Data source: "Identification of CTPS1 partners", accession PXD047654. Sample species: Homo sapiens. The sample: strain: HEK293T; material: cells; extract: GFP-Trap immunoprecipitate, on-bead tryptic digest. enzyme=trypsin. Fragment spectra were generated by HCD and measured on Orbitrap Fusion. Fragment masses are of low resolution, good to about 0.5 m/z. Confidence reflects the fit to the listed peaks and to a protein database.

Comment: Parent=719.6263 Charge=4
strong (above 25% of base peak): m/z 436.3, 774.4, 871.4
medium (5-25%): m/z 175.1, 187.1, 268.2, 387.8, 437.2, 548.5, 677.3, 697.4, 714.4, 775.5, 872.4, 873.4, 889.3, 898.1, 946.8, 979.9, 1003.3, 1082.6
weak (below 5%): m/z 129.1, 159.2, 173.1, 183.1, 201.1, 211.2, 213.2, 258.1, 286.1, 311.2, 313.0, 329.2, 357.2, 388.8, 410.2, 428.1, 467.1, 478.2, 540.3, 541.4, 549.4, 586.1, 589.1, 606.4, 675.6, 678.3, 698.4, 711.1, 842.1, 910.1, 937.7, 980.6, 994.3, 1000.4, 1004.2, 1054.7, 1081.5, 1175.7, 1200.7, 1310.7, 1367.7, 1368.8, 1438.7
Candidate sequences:
#1 VSVAAGSEEDHKLGTLSLPLPPAQTSDR, 90%
Modified residues: none; Molecular formula: C123H203N35O44; Monoisotopic mass: 2874.4723 Da; Share of listed intensity explained: 64%; Bonds covered: 11 of 27; Species: Homo sapiens
Fragment annotation: 436.3 (y8++); 871.4 (y8); 774.4 (y7); 872.4 (y8 iso1); 775.5 (y7 iso1); 387.8 (y7++); 898.1 (b18++); 1003.3 (b20++); 677.3 (y6); 1082.6 (b11); 175.1 (y1); 268.2 (b3-H2O); 187.1 (b2); 1081.5 (y10); 159.2 (a2); 606.4 (y5); 357.2 (b4); 258.1 (a3); 286.1 (b3); 678.3 (y6 iso1); 478.2 (y4)